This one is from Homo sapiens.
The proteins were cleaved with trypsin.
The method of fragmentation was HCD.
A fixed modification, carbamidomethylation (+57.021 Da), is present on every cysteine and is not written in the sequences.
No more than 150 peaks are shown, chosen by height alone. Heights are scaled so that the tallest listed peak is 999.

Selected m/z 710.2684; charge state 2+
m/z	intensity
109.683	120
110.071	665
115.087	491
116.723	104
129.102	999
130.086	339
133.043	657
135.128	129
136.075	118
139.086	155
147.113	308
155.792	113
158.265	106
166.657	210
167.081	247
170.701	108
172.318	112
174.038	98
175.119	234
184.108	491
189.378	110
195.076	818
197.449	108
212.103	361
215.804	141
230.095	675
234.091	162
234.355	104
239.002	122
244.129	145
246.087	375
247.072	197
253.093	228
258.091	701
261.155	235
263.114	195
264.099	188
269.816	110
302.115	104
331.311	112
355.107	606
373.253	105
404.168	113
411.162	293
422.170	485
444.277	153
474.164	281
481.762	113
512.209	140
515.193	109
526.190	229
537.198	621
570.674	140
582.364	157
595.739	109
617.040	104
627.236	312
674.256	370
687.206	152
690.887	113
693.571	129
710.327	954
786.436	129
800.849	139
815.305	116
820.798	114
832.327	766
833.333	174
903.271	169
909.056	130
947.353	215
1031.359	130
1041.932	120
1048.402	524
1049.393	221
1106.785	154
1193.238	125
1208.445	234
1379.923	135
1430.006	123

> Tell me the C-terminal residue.
The residue is lysine (K).

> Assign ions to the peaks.
147.113 [y1], 422.170 [y3], 537.198 [y4], 674.256 [y5], 832.327 [y7], 947.353 [y8], 1048.402 [y9], 212.103 [b2], 129.102 [y1-H2O], 130.086 [y1-NH3], 244.129 [y2-H2O], 815.305 [y7-NH3], 195.076 [b2-NH3], 355.107 [b3-NH3], 184.108 [a2], 411.162 [internal DGTH], 474.164 [internal PCTD], 110.071 [imm. H], 133.043 [imm. C(cam)], 833.333 [y7 13C]

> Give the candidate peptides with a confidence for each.
1) NPCTDGTHDCN[Deamidated]K: 99%

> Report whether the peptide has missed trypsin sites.
Missed sites: 0.

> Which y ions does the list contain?
y1, y3, y4, y5, y7, y8 and y9.

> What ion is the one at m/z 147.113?
Identity of m/z 147.113: y1 - the last residue (K), charge 1+.

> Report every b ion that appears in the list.
b2.